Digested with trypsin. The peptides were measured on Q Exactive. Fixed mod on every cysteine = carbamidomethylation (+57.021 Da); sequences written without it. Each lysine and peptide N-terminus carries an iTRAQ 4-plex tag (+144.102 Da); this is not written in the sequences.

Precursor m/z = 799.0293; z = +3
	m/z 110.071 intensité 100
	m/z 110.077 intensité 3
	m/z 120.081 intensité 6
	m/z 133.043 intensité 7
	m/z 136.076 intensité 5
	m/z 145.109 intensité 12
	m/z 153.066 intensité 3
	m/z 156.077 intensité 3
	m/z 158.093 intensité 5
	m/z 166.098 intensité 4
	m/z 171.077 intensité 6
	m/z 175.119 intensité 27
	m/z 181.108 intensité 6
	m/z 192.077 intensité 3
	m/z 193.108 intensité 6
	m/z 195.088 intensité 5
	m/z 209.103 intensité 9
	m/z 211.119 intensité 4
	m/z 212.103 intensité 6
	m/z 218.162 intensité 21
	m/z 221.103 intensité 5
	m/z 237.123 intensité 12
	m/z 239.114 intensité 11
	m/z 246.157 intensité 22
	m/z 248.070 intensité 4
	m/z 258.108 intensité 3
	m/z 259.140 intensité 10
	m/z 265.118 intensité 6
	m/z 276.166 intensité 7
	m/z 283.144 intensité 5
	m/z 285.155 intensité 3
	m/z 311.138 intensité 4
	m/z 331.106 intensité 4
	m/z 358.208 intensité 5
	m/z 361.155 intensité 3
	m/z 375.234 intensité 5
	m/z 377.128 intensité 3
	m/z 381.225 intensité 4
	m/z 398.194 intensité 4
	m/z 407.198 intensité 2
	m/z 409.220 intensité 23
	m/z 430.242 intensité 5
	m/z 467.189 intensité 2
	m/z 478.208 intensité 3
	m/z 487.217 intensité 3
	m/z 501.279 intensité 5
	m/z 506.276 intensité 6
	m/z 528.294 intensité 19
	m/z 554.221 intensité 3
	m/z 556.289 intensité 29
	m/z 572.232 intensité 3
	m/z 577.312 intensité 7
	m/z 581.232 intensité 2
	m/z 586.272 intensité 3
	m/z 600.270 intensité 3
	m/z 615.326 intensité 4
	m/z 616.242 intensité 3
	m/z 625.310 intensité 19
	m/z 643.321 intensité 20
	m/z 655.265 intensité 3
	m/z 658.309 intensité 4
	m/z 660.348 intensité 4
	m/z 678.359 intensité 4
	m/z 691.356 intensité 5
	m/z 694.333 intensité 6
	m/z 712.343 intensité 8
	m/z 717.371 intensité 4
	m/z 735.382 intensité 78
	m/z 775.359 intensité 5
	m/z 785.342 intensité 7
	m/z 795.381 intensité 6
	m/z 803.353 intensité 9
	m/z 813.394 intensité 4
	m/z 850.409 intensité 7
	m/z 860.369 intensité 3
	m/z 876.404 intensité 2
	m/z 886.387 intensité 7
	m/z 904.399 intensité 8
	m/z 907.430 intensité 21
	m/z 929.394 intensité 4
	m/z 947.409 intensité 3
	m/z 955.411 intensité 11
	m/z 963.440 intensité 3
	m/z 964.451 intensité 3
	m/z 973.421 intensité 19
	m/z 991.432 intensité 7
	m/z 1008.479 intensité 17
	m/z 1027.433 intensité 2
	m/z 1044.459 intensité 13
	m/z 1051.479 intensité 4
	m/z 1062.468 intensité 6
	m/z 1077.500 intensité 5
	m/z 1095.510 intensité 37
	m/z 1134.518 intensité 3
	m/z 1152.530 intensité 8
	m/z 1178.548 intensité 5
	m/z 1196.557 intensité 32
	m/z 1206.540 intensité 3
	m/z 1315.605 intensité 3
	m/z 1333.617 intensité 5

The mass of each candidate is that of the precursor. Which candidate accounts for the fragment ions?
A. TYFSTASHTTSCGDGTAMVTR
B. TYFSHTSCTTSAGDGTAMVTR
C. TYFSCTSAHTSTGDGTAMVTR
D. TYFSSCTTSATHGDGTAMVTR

TYFSCTSAHTSTGDGTAMVTR, option C. A count of matched b and y ions gives 13 for A, 13 for B, 22 for C and 14 for D.

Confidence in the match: firm, 99%
Peaks accounted for: {"Imm-H": 110.071, "Imm-F": 120.081, "Imm-C(cam)": 133.043, "Imm-Y": 136.076, "whole tag": 145.109, "y(1)-NH3": 158.093, "y(1)": 175.119, "internal AH-CO": 181.108, "internal AH": 209.103, "internal HT-CO": 211.119, "a(1)": 218.162, "internal HT-H2O": 221.103, "internal HT": 239.114, "b(1)": 246.157, "internal SC": 248.070, "y(2)-NH3": 259.140, "y(2)": 276.166, "internal YF-CO": 283.144, "internal YF": 311.138, "y(3)-NH3": 358.208, "internal GTAM": 361.155, "y(3)": 375.234, "a(2)": 381.225, "b(2)": 409.220, "y(4)": 506.276, "a(3)": 528.294, "b(3)": 556.289, "y(5)": 577.312, "b(9)²⁺": 600.270, "a(4)": 615.326, "b(4)-H2O": 625.310, "b(4)": 643.321, "y(13)-H2O²⁺": 658.309, "y(6)-H2O": 660.348, "y(6)": 678.359, "y(7)-H2O": 717.371, "y(7)": 735.382, "a(5)": 775.359, "b(5)-H2O": 785.342, "b(5)": 803.353, "y(8)": 850.409, "a(6)": 876.404, "b(6)-H2O": 886.387, "b(6)": 904.399, "y(9)": 907.430, "a(7)": 963.440, "a(7) 13C": 964.451, "b(7)-H2O": 973.421, "b(7)": 991.432, "y(10)": 1008.479, "b(8)-H2O": 1044.459, "b(8)": 1062.468, "y(11)-H2O": 1077.500, "y(11)": 1095.510, "y(12)-H2O": 1178.548, "y(12)": 1196.557, "y(13)-H2O": 1315.605, "y(13)": 1333.617}